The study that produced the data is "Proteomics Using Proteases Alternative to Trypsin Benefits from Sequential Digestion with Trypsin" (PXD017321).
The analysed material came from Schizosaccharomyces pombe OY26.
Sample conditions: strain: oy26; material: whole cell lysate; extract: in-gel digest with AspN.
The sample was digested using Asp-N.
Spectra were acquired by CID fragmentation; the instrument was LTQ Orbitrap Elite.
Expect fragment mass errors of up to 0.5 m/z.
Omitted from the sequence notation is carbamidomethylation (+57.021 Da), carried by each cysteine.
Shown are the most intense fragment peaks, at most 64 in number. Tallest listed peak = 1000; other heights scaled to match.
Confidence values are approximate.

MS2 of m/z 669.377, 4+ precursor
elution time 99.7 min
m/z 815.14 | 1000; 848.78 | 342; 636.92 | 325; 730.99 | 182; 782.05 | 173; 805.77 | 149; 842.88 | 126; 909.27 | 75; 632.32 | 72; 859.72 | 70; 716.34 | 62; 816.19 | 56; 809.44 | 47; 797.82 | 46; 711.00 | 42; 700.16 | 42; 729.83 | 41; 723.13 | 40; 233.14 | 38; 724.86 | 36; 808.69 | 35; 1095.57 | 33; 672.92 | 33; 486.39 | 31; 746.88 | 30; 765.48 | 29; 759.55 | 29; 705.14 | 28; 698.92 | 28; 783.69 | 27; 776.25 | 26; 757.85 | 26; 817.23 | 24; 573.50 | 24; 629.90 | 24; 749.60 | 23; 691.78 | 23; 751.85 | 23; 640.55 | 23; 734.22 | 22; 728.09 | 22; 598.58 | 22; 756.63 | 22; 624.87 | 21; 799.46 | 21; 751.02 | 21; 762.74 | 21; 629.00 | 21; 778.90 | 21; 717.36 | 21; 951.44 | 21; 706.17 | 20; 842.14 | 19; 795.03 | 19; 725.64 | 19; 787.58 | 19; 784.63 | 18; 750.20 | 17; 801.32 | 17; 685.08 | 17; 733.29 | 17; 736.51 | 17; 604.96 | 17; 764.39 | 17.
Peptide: DQTIKAKNFIIATGSEVKPFPGVTI
ID confidence: near certain
Modifications: none | Elemental formula: C123H200N30O36 | Bonds covered: 7 of 24 | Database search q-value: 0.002 | Source protein: Dihydrolipoyl dehydrogenase, mitochondrial (dld1, O00087) | Position in protein: 175-199 | Protein's organism: Schizosaccharomyces pombe | Residues the ladder does not order: D1-F9, A12-T13, G14-F20, P21-G22
Fragment ions:
  233.14 y2
  486.39 y5
  815.14 y16++
  636.92 b11++
  723.13 b13++
  782.05 b22+++
  848.78 b24+++
  842.88 b24-H2O+++ or b24-NH3+++